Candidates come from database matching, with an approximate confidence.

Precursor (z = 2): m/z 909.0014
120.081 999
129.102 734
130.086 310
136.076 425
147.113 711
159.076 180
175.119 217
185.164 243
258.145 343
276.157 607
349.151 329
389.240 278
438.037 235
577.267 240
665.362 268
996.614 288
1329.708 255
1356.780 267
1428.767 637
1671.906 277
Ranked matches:
#1 FSNLDMIGRPVVVLEK (90%)
Calculated monoisotopic mass: 1815.9917 Da | Matched intensity: 76% | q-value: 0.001 | Protein: peptidylprolyl isomerase (A0A3Q7GCN2) | Observed mass: 1815.988 Da | Order not fixed by the main ion series: F1-N3, L4-D5, M6-I7, G8-V12
Fragment ions:
147.113,y1
276.157,y2
389.240,y3
996.614,y9
349.151,b3
577.267,b5
1329.708,b12
665.362,b12²⁺
1428.767,b13
129.102,y1-H2O
130.086,y1-NH3
258.145,y2-H2O
120.081,imm(F)

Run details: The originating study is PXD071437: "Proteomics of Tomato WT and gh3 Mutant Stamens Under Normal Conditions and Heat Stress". Species of origin: Solanum lycopersicum. Sample conditions: strain: Micro-Tom; material: stamens from 10 mm floral buds. The protein sample was treated with trypsin for digestion. The experiment used Q Exactive as its mass spectrometer.